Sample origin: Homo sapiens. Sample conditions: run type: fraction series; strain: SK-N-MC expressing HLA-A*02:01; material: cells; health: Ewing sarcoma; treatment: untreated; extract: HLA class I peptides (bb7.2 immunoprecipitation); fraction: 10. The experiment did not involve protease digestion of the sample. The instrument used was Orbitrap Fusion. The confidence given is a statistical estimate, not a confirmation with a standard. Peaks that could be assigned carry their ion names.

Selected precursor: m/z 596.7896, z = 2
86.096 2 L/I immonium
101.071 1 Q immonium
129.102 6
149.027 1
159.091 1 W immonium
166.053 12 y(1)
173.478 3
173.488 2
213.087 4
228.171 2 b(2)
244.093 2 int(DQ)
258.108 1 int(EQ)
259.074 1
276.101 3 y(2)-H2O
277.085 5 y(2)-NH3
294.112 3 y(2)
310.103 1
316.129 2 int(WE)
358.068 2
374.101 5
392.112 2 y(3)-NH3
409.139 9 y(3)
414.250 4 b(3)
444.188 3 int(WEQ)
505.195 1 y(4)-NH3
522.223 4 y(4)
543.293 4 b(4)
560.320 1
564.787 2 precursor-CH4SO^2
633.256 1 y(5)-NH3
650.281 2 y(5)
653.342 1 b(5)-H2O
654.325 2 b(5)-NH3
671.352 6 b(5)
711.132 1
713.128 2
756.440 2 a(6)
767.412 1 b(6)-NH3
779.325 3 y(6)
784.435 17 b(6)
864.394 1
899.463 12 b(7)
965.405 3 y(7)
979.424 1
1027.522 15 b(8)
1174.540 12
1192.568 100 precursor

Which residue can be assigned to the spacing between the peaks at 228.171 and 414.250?
The separation is 186.079, consistent with tryptophan (W) at residue mass 186.079.

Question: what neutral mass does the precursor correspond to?
1191.565 Da, which is the difference m/z − 1.00728 multiplied by 2.

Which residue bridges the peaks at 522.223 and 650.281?
The difference is 128.058, which corresponds to glutamine (Q), residue mass 128.059.

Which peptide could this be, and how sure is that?
KVWEQIDQM[+15.9949]
Posterior probability: 99%

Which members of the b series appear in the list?
b2, b3, b4, b5, b6, b7 and b8.

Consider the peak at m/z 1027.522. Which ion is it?
Peak m/z 1027.522 -> b(8): the first 8 residues (KVWEQIDQ), charge 1+.

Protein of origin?
Cytoplasmic dynein 1 heavy chain 1 (DYNC1H1, Q14204), residues 1338 to 1346.